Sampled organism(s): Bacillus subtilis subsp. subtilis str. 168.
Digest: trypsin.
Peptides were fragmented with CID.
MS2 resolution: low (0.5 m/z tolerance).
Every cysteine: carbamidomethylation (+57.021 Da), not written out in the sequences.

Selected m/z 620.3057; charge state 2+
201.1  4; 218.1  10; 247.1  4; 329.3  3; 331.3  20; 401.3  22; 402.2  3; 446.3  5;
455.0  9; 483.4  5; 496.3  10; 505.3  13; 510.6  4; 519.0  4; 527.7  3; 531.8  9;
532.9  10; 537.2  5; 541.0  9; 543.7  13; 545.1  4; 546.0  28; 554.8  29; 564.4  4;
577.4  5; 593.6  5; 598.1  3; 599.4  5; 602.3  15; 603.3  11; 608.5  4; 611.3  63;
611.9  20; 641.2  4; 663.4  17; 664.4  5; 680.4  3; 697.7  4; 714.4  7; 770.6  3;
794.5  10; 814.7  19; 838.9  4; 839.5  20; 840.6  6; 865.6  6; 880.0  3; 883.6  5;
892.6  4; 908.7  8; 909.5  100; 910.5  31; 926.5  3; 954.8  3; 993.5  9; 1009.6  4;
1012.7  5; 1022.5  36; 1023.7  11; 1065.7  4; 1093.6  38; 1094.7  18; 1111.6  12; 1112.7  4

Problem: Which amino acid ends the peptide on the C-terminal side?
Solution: K, lysine.

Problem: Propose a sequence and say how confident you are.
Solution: REDYVMDIAK, firm

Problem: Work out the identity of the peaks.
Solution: {"201.1": "y2-NH3", "331.3": "y3", "401.3": "b3", "402.2": "b3 isotope", "446.3": "y4", "564.4": "b4", "577.4": "y5", "611.3": "precursor-H2O++", "663.4": "b5", "664.4": "b5 isotope", "794.5": "b6", "839.5": "y7", "840.6": "y7 isotope", "892.6": "b7-NH3", "909.5": "b7", "910.5": "b7 isotope", "1022.5": "b8", "1023.7": "b8 isotope", "1093.6": "b9", "1094.7": "b9 isotope"}

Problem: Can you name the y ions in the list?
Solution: y3, y4, y5 and y7.

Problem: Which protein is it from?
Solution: Transcriptional repressor CcpN (ccpN, O34994), residues 159 to 168.